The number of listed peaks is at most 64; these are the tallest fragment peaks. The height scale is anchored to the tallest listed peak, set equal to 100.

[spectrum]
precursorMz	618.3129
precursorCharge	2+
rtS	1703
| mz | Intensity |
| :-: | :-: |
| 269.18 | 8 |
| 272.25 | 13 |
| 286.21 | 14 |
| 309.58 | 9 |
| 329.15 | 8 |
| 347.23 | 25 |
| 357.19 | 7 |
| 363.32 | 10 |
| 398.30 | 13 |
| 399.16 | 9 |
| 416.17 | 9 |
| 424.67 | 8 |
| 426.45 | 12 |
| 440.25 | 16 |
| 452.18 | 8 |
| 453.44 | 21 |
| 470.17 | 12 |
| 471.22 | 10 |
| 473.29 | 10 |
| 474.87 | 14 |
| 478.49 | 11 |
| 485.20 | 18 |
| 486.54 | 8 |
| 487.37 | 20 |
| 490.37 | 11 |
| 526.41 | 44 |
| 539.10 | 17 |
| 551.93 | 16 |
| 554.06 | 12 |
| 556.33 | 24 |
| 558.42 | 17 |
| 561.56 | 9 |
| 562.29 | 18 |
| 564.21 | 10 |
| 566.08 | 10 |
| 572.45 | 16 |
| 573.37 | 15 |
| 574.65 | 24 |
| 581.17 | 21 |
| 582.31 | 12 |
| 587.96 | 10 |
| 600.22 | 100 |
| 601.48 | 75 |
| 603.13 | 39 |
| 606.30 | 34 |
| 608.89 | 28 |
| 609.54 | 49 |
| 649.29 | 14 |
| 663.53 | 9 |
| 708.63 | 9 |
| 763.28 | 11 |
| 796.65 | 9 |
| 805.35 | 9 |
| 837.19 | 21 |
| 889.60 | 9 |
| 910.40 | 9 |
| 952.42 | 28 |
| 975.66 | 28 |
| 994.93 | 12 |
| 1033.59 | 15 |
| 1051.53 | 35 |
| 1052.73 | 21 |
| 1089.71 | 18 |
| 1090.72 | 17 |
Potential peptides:
* AIVDQ(+0.98)M(+15.99)TLAEK [95%]
Modifications: deamidation on Q5 and oxidation on M6
Calculated mass: 1234.6115 Da
Cleavages seen: 3 of 10
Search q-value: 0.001
Stretches of unproven order: A1-I2, D4-L8, A9-K11
Labelled peaks: y3 (347.23) | y9²⁺ (526.41) | parent-H2O²⁺ (609.54) | b8 (889.60) | y8 (952.42) | y9 (1051.53) | y9 M+1 (1052.73)

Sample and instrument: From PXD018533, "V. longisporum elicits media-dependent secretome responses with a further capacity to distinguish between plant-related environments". Sample species: Verticillium longisporum. Protease: trypsin. Mass spectrometer: LTQ Orbitrap Velos. Fragmentation method: CID. Fragment m/z values are accurate only to about 0.5.